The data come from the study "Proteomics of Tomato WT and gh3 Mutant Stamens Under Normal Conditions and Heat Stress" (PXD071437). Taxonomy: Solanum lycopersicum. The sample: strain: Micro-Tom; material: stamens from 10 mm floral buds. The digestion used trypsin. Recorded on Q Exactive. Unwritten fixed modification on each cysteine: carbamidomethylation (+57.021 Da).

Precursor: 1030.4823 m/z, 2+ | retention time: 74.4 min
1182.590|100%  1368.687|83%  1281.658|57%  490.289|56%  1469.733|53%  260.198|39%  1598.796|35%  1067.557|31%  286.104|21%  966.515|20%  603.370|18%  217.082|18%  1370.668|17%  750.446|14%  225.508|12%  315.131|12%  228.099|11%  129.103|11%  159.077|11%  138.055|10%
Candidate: ASSSEETSVDTSEFITELK - 0.99
Modified residues: none
Calculated monoisotopic mass: 2058.9481 Da
Precursor error: +0.9 ppm
Intensity explained: 90%
Cleavages seen: 12 of 18
Residues whose order the peaks leave open: A1-S2, S3-E5, S12-E13, T16-E17, L18-K19
Marked peaks:
y1-H2O: 129.10
b2: 159.08
int(SE): 217.08
b3-H2O: 228.10
y2: 260.20
b4-H2O: 315.13
y4: 490.29
y5: 603.37
y6: 750.45
y8: 966.52
y9: 1067.56
y10: 1182.59
y11: 1281.66
y12: 1368.69
y13: 1469.73
y14: 1598.80